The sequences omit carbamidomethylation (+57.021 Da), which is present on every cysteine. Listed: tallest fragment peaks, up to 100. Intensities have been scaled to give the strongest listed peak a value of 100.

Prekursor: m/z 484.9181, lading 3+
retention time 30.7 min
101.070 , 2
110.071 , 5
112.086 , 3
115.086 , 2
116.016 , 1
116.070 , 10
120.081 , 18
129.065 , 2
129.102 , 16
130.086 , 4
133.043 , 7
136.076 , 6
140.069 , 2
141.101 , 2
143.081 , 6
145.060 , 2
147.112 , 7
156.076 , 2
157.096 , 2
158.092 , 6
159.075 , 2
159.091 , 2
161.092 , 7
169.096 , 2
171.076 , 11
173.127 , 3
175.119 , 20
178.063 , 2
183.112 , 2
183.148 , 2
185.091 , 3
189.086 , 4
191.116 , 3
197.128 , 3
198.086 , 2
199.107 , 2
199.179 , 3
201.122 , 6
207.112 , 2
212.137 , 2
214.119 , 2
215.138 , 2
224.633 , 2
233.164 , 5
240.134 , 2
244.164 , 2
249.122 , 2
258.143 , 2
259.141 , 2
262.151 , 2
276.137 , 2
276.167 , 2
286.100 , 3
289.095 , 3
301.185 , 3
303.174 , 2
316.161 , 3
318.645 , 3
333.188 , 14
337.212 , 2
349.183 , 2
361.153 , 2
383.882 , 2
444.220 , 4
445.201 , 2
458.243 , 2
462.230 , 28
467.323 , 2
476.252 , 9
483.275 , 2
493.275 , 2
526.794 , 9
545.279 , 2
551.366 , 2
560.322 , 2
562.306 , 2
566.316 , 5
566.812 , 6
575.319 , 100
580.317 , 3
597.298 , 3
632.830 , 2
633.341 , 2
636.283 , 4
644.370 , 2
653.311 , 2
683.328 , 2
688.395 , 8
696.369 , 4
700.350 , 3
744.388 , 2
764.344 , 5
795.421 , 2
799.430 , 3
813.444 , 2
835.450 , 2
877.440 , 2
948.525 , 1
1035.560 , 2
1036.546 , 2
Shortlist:
1. STDPSIRVTFSSR (very strong)
Chemical formula: C61H101N19O22; Precursor error: -3.0 ppm; Bond coverage: 9 of 12; Precursor neutral mass: 1451.732 Da; Residues the ladder does not order: S1-T2, I6-R7, T9-F10
Fragment matches:
175.119	y1
262.151	y2
349.183	y3
597.298	y5
696.369	y6
483.275	y8(2+)
526.794	y9(2+)
575.319	y10(2+)
383.882	y10(3+)
632.830	y11(2+)
189.086	b2
158.092	y1-NH3
835.450	y7-NH3
948.525	y8-NH3
1035.560	y9-NH3
566.316	y10-H2O(2+)
566.812	y10-NH3(2+)
171.076	b2-H2O
286.100	b3-H2O
161.092	a2
157.096	int PS-CO
173.127	int SI-CO
183.112	int SI-H2O
185.091	int PS
201.122	int SI
249.122	int TF
112.086	imm. R-NH3
120.081	imm. F

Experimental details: Recorded for this sample: run type: standard. Fragmentation was done with HCD. These are synthetic peptides, not a digest.